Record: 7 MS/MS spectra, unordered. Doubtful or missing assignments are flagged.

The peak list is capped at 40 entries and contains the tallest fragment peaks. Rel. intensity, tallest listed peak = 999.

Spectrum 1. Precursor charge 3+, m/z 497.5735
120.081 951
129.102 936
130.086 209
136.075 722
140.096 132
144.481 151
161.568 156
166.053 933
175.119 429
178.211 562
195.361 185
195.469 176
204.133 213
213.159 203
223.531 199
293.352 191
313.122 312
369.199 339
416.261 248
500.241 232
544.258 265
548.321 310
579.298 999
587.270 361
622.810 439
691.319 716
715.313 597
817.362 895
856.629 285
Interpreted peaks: no assignments
Proposed peptide: none found

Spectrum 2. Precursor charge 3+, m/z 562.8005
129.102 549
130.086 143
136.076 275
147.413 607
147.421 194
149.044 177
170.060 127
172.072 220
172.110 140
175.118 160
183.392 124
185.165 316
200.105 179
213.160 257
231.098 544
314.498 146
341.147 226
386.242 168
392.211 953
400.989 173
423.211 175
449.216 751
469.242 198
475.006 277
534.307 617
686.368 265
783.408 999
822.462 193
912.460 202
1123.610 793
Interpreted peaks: no assignments
Proposed peptide: unknown

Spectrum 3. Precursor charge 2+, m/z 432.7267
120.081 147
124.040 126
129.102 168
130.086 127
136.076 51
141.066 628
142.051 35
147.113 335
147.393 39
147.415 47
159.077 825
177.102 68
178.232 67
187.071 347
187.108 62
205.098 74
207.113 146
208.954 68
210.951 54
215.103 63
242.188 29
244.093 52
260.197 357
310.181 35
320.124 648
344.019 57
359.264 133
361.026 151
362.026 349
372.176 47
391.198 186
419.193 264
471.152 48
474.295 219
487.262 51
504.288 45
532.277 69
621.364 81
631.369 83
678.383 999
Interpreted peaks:
  120.081 immonium F
  129.102 y1-H2O
  130.086 y1-NH3
  147.113 y1
  159.077 a2
  177.102 GF-CO internal
  187.071 b2
  187.108 DV-CO internal
  205.098 GF internal
  215.103 DV internal
  242.188 y2-H2O
  244.093 b3
  260.197 y2
  320.124 GFD internal
  359.264 y3
  419.193 GFDV internal
  474.295 y4
  621.364 y5
  678.383 y6
Proposed peptide: GEGFDVLK [fairly high]

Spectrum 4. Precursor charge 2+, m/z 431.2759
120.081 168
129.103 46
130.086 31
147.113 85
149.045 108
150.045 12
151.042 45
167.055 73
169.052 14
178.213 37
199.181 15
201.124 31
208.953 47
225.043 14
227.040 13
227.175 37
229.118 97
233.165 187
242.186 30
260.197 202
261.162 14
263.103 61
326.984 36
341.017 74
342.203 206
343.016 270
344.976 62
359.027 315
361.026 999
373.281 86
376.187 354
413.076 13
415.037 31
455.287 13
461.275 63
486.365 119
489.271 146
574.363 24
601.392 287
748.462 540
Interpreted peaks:
  120.081 immonium F
  129.103 y1-H2O
  130.086 y1-NH3
  147.113 y1
  199.181 LL-CO internal
  201.124 DL-CO internal
  227.175 LL internal
  229.118 DL internal
  233.165 a2
  242.186 y2-H2O
  260.197 y2
  261.162 b2
  263.103 FD internal
  342.203 DLL internal
  373.281 y3
  376.187 b3
  455.287 DLLL internal
  461.275 a4
  486.365 y4
  489.271 b4
  601.392 y5
  748.462 y6
Proposed peptide: IFDLLLK [low]; or IFDILLK [low]

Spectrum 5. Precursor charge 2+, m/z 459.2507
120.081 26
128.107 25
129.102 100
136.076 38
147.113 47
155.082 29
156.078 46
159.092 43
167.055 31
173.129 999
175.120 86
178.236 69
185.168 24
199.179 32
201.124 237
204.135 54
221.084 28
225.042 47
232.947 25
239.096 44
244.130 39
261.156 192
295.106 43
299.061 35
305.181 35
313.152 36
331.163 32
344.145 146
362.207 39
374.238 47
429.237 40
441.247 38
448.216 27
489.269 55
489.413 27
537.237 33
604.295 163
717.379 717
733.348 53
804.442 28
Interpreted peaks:
  129.102 y1-H2O
  147.113 y1
  173.129 a2
  201.124 b2
  244.130 y2-NH3
  261.156 y2
  344.145 LDD internal
  374.238 y3
  429.237 b4
  489.269 y4
  604.295 y5
  717.379 y6
Proposed peptide: TVLDDINK [fairly high]

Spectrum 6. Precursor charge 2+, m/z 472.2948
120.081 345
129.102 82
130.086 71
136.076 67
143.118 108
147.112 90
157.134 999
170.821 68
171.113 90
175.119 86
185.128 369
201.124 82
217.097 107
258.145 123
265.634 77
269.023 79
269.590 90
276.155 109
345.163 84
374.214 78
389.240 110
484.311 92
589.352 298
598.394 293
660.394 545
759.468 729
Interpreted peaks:
  129.102 y1-H2O
  130.086 y1-NH3
  143.118 VA-CO internal
  147.112 y1
  157.134 a2
  171.113 VA internal
  185.128 b2
  201.124 SL internal
  258.145 y2-H2O
  276.155 y2
  389.240 y3
  484.311 y4-H2O
  589.352 y5
  660.394 y6
  759.468 y7
Proposed peptide: AIVASLLEK [fairly high]

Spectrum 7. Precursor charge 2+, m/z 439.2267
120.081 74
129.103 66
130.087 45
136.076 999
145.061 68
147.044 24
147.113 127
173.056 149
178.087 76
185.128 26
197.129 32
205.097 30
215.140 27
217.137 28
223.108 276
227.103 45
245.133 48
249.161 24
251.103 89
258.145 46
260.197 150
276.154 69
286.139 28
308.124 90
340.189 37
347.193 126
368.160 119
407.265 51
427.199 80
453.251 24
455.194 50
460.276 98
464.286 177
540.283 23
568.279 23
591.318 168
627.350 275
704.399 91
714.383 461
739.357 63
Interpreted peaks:
  120.081 immonium F
  129.103 y1-H2O
  130.087 y1-NH3
  136.076 immonium Y
  147.113 y1
  205.097 GF internal
  223.108 a2
  251.103 b2
  260.197 y2
  308.124 SYG internal
  368.160 YGF internal
  407.265 y3
  455.194 SYGF internal
  464.286 y4
  627.350 y5
  714.383 y6
Proposed peptide: YSYGFLK [high]

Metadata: Species listed for the study: Spodoptera frugiperda and Trichoplusia ni. The digesting enzyme was trypsin. Fragments with a clear isotope pattern were recalculated as singly charged ions.